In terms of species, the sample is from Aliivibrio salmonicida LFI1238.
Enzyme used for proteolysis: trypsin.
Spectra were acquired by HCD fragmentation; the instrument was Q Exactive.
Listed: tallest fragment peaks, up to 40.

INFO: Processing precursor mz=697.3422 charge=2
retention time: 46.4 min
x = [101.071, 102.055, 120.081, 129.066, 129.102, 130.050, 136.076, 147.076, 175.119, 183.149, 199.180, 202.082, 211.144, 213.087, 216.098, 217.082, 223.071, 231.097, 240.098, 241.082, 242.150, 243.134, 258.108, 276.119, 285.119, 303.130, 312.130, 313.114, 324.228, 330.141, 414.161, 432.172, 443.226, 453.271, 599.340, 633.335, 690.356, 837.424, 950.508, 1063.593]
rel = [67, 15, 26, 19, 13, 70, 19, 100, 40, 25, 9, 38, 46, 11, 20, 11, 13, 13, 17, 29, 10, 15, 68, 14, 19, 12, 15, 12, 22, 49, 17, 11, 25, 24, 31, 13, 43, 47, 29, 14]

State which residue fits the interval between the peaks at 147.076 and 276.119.
Gap: 129.043 | Match: glutamate (E) | Residue mass: 129.043

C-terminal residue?
Q, glutamine.

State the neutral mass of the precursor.
The neutral mass is 1392.670 Da, from (m/z − 1.00728) × 2.

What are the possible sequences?
SNTEISYPLLEQ (0.90)

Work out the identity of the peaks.
- y1, 147.076
- y2, 276.119
- y5, 599.340
- b2, 202.082
- b3, 303.130
- b4, 432.172
- y1-H2O, 129.066
- y1-NH3, 130.050
- y2-H2O, 258.108
- b3-H2O, 285.119
- b4-H2O, 414.161
- int(PLL), 324.228
- int(PLLE), 453.271
- imm. Q, 101.071
- imm. E, 102.055
- imm. Y, 136.076

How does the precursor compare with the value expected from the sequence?
Theoretical m/z 697.3459; mass error -5.3 ppm.

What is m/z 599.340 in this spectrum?
The peak at m/z 599.340 is y5: the last 5 residues (PLLEQ), charge 1+.